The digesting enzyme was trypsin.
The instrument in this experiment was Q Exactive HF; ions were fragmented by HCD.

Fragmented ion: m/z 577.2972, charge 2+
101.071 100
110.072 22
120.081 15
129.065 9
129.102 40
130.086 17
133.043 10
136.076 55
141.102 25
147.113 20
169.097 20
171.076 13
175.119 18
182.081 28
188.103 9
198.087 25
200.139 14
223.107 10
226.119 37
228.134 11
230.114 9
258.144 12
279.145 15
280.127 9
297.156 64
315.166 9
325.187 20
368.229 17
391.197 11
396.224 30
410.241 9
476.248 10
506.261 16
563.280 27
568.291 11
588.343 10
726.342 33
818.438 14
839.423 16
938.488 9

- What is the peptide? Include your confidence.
  QSVLYSSNQK
How sure: confident

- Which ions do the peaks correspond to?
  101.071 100 a1
110.072 22 n/a
120.081 15 n/a
129.065 9 n/a
129.102 40 y1-H2O
130.086 17 y1-NH3
133.043 10 n/a
136.076 55 immonium Y
141.102 25 n/a
147.113 20 y1
169.097 20 n/a
171.076 13 n/a
175.119 18 n/a
182.081 28 n/a
188.103 9 a2
198.087 25 b2-H2O
200.139 14 n/a
223.107 10 n/a
226.119 37 n/a
228.134 11 n/a
230.114 9 n/a
258.144 12 y2-NH3
279.145 15 n/a
280.127 9 n/a
297.156 64 b3-H2O
315.166 9 b3
325.187 20 n/a
368.229 17 n/a
391.197 11 n/a
396.224 30 n/a
410.241 9 b4-H2O
476.248 10 y4
506.261 16 n/a
563.280 27 y5
568.291 11 prec-H2O++
588.343 10 n/a
726.342 33 y6
818.438 14 n/a
839.423 16 y7
938.488 9 y8

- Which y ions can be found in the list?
  y1, y4, y5, y6, y7 and y8.

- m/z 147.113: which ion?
  m/z: 147.113 | Ion: y1 | Description: the last residue (K), charge 1+

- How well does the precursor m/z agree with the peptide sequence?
  The computed m/z is 577.2960; the error is therefore +2.0 ppm.

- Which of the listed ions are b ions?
  b3.